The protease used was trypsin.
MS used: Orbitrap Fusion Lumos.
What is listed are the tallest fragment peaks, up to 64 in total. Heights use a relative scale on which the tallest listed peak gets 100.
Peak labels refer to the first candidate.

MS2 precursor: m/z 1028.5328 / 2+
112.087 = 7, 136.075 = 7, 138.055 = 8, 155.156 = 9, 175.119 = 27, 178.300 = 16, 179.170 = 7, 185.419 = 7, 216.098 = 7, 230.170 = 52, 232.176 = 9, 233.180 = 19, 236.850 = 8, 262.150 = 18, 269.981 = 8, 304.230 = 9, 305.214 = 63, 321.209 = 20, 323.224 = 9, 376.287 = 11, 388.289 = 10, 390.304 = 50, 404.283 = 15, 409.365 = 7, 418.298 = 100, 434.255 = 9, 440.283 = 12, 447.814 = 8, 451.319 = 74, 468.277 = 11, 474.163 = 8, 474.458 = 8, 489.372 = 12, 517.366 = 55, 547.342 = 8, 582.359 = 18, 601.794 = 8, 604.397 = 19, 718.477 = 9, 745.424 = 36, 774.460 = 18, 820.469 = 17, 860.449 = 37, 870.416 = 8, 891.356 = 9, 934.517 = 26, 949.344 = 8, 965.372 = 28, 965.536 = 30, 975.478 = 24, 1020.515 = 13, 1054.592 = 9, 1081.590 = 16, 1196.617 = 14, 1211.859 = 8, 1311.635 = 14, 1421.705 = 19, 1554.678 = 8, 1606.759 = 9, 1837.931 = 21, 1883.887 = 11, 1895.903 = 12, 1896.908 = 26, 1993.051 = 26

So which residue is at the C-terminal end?
Lysine (K)

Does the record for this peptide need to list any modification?
Yes - a TMTpro tag on the N-terminus and a TMTpro tag on K12.

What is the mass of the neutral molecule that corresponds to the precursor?
2055.051 Da, calculated as (m/z − 1.00728) × 2.

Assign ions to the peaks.
b1 418.298
y1 451.319
cleaved tag 305.214
b2 517.366
a1 390.304
y4 860.449
y3 745.424
b6 934.517
y5 975.478
b3 604.397
y2 582.359
b5 820.469
b7 1081.590
b8 1196.617
b9 1311.635
a2 489.372
Imm-Y 136.075

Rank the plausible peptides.
[TMTpro]-LVSSENFDDYMK[TMTpro]
Estimated probability: 99%
Other candidates: none in contention

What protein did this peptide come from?
Fatty acid-binding protein, adipocyte (Fabp4, P04117), residues 11 to 22.

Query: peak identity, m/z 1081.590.
The peak at m/z 1081.590 is assigned to b7, which represents the first 7 residues (LVSSENF), charge 1+.

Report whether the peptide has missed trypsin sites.
No, none.